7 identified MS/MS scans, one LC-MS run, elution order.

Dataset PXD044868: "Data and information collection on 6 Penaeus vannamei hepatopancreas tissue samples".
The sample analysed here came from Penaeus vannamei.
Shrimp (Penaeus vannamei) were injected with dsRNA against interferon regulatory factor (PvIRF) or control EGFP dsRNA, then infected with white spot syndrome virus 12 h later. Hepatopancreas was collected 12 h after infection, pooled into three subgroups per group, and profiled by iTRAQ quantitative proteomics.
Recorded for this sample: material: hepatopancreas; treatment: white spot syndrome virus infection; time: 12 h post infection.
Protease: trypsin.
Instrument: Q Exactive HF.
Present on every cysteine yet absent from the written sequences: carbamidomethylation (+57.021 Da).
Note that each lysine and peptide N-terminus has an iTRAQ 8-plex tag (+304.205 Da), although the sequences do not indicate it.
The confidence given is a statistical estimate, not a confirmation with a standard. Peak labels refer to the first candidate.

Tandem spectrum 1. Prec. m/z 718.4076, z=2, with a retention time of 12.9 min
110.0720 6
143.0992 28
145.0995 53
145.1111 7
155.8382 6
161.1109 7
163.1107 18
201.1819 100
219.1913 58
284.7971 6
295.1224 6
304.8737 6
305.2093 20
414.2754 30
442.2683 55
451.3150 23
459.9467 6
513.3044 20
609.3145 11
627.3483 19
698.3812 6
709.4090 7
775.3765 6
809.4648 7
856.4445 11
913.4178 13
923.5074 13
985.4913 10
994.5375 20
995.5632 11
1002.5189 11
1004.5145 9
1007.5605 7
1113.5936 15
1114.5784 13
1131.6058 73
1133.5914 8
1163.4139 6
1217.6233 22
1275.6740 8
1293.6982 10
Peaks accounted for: imm H 110.0720 | whole tag 305.2093 | a1 414.2754 | b1 442.2683 | y1 451.3150 | b2 513.3044 | b3 627.3483 | y4 809.4648 | b5 856.4445 | y5 923.5074 | b6 985.4913 | y6 994.5375
Ranked matches:
#1 HANTQEK, high, 95%

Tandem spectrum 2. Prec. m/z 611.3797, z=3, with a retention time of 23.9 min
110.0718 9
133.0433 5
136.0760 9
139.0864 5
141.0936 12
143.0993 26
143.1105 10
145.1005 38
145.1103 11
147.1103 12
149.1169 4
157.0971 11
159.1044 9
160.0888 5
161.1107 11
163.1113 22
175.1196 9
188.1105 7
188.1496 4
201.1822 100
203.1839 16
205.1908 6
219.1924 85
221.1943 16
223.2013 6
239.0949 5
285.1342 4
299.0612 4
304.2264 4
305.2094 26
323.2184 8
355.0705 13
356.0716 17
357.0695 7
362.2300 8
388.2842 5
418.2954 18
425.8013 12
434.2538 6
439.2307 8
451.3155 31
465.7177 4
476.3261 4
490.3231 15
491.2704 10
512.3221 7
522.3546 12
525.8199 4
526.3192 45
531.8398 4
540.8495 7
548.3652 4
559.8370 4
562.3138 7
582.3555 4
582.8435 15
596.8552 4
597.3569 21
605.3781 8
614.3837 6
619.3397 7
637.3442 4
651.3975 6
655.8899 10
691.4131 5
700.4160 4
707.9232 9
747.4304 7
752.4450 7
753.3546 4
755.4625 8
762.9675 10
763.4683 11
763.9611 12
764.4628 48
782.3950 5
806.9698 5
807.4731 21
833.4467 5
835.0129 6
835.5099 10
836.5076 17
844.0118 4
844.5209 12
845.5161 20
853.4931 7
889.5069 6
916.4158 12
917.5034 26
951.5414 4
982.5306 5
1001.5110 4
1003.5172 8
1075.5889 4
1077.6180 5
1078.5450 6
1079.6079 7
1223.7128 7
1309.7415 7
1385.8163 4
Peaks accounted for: b1 418.2954 | b2++ 425.8013 | y1 451.3155 | b3++ 490.3231 | y2 522.3546 | b4-H2O++ 531.8398 | b4++ 540.8495 | b5-H2O++ 582.3555 | precursor-H2O+++ 605.3781 | y3 651.3975 | b6++ 655.8899 | b7++ 691.4131 | y7++ 707.9232 | y4 752.4450 | y5 853.4931 | y6 982.5306
Ranked matches:
#1 LKETTEAK, high, 90%

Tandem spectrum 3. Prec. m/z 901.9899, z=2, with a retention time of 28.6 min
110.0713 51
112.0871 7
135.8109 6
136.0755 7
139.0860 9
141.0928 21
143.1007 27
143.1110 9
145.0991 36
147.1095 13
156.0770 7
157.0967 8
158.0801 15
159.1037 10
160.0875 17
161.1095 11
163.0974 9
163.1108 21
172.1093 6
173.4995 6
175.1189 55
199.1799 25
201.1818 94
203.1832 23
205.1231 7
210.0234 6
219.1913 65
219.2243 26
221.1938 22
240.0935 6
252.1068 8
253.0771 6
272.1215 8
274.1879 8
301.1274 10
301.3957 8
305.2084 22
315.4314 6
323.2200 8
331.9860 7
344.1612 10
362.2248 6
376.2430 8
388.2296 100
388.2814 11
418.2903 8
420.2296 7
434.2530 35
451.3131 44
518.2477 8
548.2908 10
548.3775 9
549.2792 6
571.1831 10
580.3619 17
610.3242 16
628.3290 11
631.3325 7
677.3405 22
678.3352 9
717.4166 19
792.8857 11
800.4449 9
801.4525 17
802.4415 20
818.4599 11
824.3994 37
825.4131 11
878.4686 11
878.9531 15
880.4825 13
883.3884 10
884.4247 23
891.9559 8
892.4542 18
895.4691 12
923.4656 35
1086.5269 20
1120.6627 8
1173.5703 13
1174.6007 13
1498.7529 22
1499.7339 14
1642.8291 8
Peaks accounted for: imm H 110.0713 | imm Y 136.0755 | whole tag 305.2084 | b1 434.2530 | y1 451.3131 | b2 548.2908 | y2 580.3619 | y7++ 628.3290 | b3 677.3405 | y3 717.4166 | b4 824.3994 | y4 880.4825 | a5 895.4691 | b5 923.4656 | b6 1086.5269
Ranked matches:
#1 ENEFVYHEK, high, 90%

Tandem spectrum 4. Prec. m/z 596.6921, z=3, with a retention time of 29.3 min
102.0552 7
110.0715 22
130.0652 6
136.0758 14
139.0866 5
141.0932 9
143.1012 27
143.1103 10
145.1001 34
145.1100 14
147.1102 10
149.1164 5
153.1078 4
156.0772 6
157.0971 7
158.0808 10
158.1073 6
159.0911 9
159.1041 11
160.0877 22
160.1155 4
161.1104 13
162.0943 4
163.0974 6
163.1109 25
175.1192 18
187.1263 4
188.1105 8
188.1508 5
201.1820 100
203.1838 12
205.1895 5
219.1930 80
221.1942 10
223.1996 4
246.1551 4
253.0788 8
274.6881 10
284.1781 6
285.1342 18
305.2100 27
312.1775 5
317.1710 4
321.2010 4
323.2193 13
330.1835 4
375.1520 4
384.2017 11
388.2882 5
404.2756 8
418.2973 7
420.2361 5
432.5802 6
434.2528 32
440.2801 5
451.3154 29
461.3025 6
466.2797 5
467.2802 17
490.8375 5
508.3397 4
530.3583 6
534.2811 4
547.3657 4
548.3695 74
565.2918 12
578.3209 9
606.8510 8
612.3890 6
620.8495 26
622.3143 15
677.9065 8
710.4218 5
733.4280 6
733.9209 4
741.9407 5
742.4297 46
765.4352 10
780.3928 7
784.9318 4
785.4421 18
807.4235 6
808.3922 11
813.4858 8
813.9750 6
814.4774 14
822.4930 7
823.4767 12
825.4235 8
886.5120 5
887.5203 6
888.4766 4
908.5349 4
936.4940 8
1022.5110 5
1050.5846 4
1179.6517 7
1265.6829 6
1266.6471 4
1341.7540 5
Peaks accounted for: imm E 102.0552 | imm W 159.0911 | y2++ 274.6881 | whole tag 305.2100 | b1 434.2528 | y1 451.3154 | y3++ 490.8375 | y2-H2O 530.3583 | y2 548.3695 | b2 565.2918 | y5++ 612.3890 | b5++ 620.8495 | b3 622.3143 | y6++ 677.9065 | a4 780.3928 | b4 808.3922
Ranked matches:
#1 EMGWKPK, very high, 99%

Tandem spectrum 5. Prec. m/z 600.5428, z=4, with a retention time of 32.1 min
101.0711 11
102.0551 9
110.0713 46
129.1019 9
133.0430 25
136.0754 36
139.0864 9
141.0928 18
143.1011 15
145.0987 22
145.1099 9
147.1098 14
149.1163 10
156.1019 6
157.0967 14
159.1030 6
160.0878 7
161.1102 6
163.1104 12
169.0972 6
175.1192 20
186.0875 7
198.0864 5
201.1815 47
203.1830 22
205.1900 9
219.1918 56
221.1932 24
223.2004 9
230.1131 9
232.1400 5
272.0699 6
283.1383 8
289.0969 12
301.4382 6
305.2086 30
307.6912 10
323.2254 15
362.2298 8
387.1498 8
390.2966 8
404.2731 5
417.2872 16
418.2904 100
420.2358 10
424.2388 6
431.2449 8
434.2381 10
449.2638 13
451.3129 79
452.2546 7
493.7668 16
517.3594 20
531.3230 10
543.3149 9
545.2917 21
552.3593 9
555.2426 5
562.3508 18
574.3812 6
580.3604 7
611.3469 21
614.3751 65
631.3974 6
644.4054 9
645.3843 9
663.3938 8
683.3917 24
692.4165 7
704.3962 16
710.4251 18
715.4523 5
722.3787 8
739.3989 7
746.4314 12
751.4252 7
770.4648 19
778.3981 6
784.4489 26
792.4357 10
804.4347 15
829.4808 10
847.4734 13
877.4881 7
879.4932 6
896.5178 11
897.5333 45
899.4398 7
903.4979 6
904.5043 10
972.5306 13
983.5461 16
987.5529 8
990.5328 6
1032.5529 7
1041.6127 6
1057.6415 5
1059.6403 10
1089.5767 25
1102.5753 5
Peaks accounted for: imm Q 101.0711 | imm E 102.0551 | imm C(cam) 133.0430 | imm Y 136.0754 | whole tag 305.2086 | b1 362.2298 | b2-H2O 431.2449 | b2 449.2638 | y1 451.3129 | b3 562.3508 | y2 611.3469 | b4-H2O 645.3843 | b4 663.3938 | y3-NH3 722.3787 | y3 739.3989 | b5 792.4357 | y4 899.4398
Ranked matches:
#1 GSLTESCQYGICQCK, high, 90%

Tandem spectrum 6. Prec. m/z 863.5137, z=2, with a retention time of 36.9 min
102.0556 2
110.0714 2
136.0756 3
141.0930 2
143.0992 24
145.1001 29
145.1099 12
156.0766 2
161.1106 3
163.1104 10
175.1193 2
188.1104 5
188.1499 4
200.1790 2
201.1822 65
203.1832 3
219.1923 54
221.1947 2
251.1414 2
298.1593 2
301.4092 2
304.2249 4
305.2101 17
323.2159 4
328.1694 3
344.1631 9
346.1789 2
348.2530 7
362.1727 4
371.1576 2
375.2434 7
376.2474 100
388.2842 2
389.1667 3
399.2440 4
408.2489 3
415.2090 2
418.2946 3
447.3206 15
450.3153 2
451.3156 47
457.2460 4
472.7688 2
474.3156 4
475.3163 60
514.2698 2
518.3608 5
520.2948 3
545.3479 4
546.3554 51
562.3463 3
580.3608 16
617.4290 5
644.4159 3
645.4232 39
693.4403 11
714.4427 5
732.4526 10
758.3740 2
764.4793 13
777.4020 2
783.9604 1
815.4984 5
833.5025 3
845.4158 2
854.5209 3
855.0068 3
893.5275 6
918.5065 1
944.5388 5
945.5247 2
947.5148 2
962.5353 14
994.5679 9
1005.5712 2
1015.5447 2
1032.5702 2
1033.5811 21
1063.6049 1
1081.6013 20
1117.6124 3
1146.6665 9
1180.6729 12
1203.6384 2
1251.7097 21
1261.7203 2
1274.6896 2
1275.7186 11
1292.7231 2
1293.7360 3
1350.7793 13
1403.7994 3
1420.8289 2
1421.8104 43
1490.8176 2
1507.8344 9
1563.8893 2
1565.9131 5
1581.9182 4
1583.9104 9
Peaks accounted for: imm E 102.0556 | whole tag 305.2101 | a1 348.2530 | b1 376.2474 | STEA internal 389.1667 | a2 447.3206 | y1 451.3156 | b2 475.3163 | a3 518.3608 | b3 546.3554 | y2-H2O 562.3463 | y2 580.3608 | a4 617.4290 | b4 645.4232 | y3 693.4403 | b5-H2O 714.4427 | b5 732.4526 | y4 764.4793 | b6-H2O 815.4984 | b6 833.5025 | precursor-NH3++ 855.0068 | y5 893.5275 | b7-H2O 944.5388 | b7 962.5353 | y6 994.5679 | b8 1033.5811 | y7-H2O 1063.6049 | y7 1081.6013 | b9 1146.6665 | y8 1180.6729 | y9 1251.7097 | b10 1275.7186 | y10 1350.7793
Ranked matches:
#1 AVAVSTEALEK, very high, 99%

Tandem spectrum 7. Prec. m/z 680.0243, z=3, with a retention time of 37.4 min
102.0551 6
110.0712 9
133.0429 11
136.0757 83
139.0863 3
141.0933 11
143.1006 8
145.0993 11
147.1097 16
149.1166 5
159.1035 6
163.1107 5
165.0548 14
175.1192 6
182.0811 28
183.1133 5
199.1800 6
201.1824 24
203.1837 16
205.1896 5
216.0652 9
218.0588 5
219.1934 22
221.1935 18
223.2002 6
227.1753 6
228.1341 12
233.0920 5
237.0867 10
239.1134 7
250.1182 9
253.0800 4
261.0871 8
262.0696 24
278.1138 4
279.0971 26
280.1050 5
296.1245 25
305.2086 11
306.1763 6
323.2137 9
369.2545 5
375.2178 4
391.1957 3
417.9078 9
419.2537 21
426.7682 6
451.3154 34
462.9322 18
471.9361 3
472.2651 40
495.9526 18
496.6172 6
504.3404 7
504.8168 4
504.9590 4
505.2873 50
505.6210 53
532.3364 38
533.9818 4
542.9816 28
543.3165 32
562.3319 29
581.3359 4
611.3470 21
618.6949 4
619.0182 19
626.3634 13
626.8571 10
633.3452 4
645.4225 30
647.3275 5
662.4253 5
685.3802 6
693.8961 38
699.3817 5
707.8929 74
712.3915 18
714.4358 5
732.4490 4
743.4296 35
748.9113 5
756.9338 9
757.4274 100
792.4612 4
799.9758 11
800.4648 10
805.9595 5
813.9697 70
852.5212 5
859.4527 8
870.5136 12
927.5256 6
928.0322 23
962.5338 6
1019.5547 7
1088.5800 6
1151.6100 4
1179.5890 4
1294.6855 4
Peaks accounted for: imm E 102.0551 | imm C(cam) 133.0429 | whole tag 305.2086 | y2++ 306.1763 | b1 419.2537 | y1 451.3154 | a2 504.3404 | b2 532.3364 | y2 611.3470 | b3 645.4225 | y3 712.3915 | b4-H2O 714.4358 | b4 732.4490 | y4 859.4527 | b6 962.5338 | b7 1019.5547 | b8 1179.5890
Ranked matches:
#1 NIISTEGCFTCK, high, 90%